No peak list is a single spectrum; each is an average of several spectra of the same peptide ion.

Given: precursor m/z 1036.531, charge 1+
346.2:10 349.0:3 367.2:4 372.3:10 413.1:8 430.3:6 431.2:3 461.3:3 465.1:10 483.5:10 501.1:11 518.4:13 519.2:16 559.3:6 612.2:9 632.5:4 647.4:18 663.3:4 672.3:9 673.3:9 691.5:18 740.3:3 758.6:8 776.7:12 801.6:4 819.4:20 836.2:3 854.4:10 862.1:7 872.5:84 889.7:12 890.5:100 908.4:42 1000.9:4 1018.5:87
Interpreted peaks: 346.2 (y3), 461.3 (y4), 518.4 (y5), 647.4 (y6), 889.7 (y8), 519.2 (b4), 691.5 (b6), 819.4 (b7), 890.5 (b8), 673.3 (b6-H2O), 872.5 (b8-H2O), 1018.5 (precursor-H2O)
Best hit: FLEEGDKAK
Conf.: very high
PTMs: none
Molecular formula: C46H73N11O16
Calculated mass: 1035.5237 Da
Matched intensity: 67%
Bond coverage: 7 of 8
Order taken from the database: L2-E3

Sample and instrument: This sample is of Escherichia coli origin. The peptide ions were fragmented by CID. Expect fragment mass errors of up to 0.5 m/z.